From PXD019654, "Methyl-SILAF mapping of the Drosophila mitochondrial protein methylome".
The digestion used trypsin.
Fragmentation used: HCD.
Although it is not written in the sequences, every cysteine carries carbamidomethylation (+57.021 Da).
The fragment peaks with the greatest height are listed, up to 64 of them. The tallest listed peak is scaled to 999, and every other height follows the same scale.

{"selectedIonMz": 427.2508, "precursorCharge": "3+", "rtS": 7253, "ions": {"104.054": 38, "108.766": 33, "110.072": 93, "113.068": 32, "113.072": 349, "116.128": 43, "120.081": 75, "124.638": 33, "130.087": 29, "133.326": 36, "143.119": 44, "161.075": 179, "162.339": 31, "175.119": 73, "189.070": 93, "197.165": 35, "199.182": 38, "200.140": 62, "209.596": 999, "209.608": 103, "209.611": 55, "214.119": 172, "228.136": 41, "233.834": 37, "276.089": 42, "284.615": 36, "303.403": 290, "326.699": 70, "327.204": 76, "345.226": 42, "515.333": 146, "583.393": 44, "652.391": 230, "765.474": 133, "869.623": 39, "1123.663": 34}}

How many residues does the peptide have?
12 residues in total.

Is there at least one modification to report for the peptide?
None to report.

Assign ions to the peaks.
104.054 is imm M | 110.072 is imm H | 161.075 is a_2 | 175.119 is y_1 | 189.070 is b_2 | 228.136 is int(GIG) | 326.699 is y_6++ | 327.204 is int(VNI) | 345.226 is y_3 | 515.333 is y_5 | 652.391 is y_6 | 765.474 is y_7

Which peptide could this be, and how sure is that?
GMVNILHGIGLR (firm, 99%)

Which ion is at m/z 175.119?
The m/z 175.119 peak is y_1, meaning the last residue (R), charge 1+.

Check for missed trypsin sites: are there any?
It has none.

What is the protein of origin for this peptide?
Alpha-aminoadipic semialdehyde synthase, mitochondrial (BEST:CK02318, Q6NP53), residues 192 to 203; the same sequence is also encoded elsewhere (other genes: 1).